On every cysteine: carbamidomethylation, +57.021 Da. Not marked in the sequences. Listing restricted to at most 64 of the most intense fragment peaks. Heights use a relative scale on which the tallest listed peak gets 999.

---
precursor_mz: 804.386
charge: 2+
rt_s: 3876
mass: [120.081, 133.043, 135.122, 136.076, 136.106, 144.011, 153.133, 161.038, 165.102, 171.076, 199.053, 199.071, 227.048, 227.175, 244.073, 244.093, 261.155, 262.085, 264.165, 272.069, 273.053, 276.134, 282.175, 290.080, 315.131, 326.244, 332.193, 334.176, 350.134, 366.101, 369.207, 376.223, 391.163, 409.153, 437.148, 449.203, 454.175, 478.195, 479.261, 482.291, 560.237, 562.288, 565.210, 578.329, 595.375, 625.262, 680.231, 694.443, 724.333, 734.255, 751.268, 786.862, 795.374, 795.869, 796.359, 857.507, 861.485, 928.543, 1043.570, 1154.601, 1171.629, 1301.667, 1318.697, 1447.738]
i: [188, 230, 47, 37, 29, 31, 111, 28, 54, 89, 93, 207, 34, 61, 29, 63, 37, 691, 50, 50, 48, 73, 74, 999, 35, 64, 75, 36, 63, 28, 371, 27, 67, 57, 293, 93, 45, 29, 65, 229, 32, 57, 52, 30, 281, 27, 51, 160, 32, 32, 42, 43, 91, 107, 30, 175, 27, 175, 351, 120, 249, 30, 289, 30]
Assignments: {"y1 +K(+6.02)": 153.133, "y2 +E": 282.175, "y3 +S": 369.207, "y4 +L": 482.291, "y5 +L": 595.375, "y6 +V": 694.443, "y7 +Y": 857.507, "y8 +A": 928.543, "y9 +D": 1043.570, "y10 +Q": 1171.629, "y11 +F": 1318.697, "y12 +E": 1447.738, "b2 +CE": 290.080, "b3 +F": 437.148, "b4 +Q": 565.210, "b5 +D": 680.231, "b6 +A": 751.268, "y1-H2O": 135.122, "y1-NH3": 136.106, "y2-H2O": 264.165, "y10-NH3": 1154.601, "y11-NH3": 1301.667, "b2-H2O": 272.069, "a1": 133.043, "a2": 262.085, "a3": 409.153, "parent-NH3^2": 795.869, "int LL": 227.175, "int QD": 244.093, "int FQ": 276.134, "int QDA": 315.131, "int VLL": 326.244, "int AYV": 334.176, "int DAY": 350.134, "int YVL": 376.223, "int FQD": 391.163, "int DAYV": 449.203, "int QDAY": 478.195, "imm(F)": 120.081, "imm(Y)": 136.076, "parent-NH3^2 isotope": 796.359}
Call: CEFQDAYVLLSEK(+6.02) [near certain]
Modified residues: a heavy SILAC label on K13
Bond coverage: 12 of 12

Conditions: The sample analysed here came from Homo sapiens. Conditions of this sample: material: kidney cells; treatment: proteasome inhibitor MG132; dose: 1 mM; time: 16 hours; medium: SILAC DMEM with 10% dialyzed fetal bovine serum; extract: K-ε-GG ubiquitin remnant peptide enrichment; method: SILAC (heavy Arg10/Lys6 vs light), Orbitrap Elite; silac mix: ASB11 overexpression (heavy) vs empty vector (light). Peptides were generated by digestion with trypsin. The technique used to fragment the peptides was HCD.